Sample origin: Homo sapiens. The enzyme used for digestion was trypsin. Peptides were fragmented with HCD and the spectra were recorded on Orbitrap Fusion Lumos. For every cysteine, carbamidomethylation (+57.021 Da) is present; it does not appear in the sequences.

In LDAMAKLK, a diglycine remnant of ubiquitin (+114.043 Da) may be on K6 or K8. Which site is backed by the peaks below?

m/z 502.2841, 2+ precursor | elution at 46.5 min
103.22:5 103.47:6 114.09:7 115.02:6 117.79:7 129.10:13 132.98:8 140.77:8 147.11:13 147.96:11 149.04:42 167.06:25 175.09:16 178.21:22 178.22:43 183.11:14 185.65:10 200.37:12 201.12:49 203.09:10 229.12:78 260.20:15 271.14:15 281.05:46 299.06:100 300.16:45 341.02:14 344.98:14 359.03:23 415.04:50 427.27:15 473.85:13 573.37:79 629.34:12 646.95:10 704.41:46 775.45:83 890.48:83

Site assignment: K6 (LDAMAK[GG]LK). What is seen for y1 at 147.11 and y2 at 260.20 fits K6 and does not fit K8.

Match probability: 99%
Peaks accounted for: 129.10 = y1-H2O | 147.11 = y1 | 175.09 = int(AM-CO) | 201.12 = a2 | 203.09 = int(AM) | 229.12 = b2 | 260.20 = y2 | 300.16 = b3 | 427.27 = int(AK[GG]L) | 573.37 = y4 | 704.41 = y5 | 775.45 = y6 | 890.48 = y7